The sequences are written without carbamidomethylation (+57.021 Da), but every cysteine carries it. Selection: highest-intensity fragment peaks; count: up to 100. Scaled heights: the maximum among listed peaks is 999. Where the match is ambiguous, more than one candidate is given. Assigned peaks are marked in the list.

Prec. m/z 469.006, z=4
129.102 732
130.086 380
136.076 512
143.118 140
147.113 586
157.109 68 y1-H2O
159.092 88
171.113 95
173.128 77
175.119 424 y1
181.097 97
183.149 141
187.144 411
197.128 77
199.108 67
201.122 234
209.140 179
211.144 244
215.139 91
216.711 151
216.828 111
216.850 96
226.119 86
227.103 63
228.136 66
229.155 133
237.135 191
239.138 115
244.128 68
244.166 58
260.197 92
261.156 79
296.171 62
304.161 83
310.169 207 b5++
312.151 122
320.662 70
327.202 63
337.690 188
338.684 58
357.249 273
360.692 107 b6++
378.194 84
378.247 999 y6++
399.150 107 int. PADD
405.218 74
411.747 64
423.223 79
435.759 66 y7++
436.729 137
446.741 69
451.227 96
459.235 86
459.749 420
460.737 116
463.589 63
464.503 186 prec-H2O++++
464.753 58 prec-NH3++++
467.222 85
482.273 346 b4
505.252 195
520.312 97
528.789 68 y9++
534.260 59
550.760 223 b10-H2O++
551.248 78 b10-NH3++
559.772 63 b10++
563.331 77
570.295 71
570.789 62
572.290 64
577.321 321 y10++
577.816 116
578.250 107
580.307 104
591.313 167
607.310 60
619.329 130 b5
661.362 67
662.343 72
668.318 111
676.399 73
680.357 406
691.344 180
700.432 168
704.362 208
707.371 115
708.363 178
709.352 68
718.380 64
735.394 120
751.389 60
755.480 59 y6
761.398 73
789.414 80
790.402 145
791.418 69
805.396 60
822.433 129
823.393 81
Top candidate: RVPEHTPADDPTLLRR [0.90]
Formula: C80H133N27O25
Calculated mass: 1871.9966 Da
Explained intensity: 23%
Cleavages seen: 7 of 15
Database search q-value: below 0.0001
Protein: Translation initiation factor eIF2B subunit delta (Eif2b4, Q61749)
Species: Mus musculus
Measured neutral mass: 1871.995 Da
Residues the ladder does not order: R1-E4, A8-D9, P11-R15

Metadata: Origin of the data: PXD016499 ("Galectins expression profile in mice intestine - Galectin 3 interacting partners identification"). The sample was taken from Mus musculus. The study asks whether glycolipid- and galectin-driven (GL-Lect) endocytosis operates in mouse intestinal enterocytes. Galectins in jejunum enterocyte lysates were enriched with lactose beads and identified by MS. His-tagged galectin-3 bound to jejunum (versus PBS alone) was pulled down with Ni-NTA to identify its binding partners. Conditions of this sample: strain: C57BL/6; material: jejunum enterocytes. Digestion was done with trypsin. Fragmented by HCD.